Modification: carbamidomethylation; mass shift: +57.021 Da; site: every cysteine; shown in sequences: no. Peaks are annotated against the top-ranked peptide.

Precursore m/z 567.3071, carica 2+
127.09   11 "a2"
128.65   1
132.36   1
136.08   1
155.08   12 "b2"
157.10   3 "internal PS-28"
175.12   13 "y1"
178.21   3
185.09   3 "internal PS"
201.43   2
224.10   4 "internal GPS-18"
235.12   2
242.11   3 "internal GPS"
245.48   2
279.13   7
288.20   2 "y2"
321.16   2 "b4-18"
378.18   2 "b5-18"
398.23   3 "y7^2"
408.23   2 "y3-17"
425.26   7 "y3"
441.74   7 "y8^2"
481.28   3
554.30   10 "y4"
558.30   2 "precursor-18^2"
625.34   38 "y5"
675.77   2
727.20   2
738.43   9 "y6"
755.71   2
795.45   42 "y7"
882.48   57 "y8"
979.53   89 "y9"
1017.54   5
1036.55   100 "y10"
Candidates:
1. PGPSGLAEHLR: 99%
Mods: none; Elemental formula: C49H80N16O15; Matched intensity: 93%; Bond coverage: 10 of 10; Source protein: Coatomer subunit alpha (LOC113495443, A0A7E5VNQ1); Position in protein: 174-184; Neutral mass: 1132.600 Da; Residues whose order the peaks leave open: none

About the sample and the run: The study's record names Spodoptera frugiperda and Trichoplusia ni. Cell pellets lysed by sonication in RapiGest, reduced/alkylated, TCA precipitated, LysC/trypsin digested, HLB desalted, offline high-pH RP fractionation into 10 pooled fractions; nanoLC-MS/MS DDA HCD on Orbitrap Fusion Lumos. Experimental condition: strain: High Five; material: cells; extract: tryptic peptides, high pH reversed-phase prefractionated; method: MaxQuant Andromeda peak list, HCD FTMS. Protease: trypsin. The software merged each recognised isotope cluster into one peak at charge 1.